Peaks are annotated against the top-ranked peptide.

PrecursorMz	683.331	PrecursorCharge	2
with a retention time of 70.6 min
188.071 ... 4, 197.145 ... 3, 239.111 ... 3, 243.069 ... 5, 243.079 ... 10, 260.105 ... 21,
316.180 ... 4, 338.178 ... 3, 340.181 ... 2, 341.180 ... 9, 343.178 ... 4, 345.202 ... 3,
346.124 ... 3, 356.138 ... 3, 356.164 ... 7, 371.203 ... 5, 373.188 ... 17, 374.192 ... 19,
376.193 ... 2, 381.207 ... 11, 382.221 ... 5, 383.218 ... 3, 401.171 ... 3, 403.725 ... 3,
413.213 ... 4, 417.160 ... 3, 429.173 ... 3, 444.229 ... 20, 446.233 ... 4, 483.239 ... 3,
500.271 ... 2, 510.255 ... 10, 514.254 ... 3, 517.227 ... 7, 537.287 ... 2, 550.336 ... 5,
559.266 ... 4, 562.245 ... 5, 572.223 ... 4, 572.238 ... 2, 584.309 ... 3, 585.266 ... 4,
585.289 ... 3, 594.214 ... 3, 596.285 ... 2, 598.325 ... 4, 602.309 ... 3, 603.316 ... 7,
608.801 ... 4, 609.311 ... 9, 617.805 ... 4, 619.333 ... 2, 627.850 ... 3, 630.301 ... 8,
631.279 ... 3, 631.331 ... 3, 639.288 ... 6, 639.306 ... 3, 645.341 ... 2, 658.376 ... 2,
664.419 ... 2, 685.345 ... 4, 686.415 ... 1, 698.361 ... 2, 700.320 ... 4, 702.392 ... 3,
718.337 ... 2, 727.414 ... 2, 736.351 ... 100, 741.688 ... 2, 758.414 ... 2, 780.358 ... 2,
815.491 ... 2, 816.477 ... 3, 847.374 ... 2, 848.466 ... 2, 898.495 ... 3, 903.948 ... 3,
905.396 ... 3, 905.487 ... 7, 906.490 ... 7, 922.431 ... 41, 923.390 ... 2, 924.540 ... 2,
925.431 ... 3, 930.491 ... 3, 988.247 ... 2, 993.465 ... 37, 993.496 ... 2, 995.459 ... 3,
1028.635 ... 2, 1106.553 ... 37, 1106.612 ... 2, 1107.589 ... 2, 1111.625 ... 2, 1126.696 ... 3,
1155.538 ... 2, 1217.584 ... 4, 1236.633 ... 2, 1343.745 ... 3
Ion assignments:
243.08  b2-NH3+
260.11  b2+
346.12  int(EES)
356.16  b3-NH3+
373.19  b3+
381.21  y3+
444.23  b4+
510.26  y4+
602.31  a5+
608.80  y10-H2O++
617.81  y10++
630.30  b5+
639.31  y5+
718.34  y6-H2O+
736.35  y6+
905.40  y7-NH3+
922.43  y7+
993.47  y8+
1106.55  y9+
1217.58  y10-NH3+
Candidates:
1) MQLAWPEESFK | 99%
Elemental formula: C63H92N14O18S
Monoisotopic mass: 1364.6435 Da
Matched intensity: 56%
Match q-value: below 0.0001
Precursor neutral mass: 1364.647 Da
Order not fixed by the main ion series: S9-K11

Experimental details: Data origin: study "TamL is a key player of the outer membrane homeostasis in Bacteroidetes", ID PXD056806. The sample under study is from Flavobacterium johnsoniae. The sample: medium: CYE medium. Cleavage enzyme: trypsin. The measurements were made on timsTOF Pro.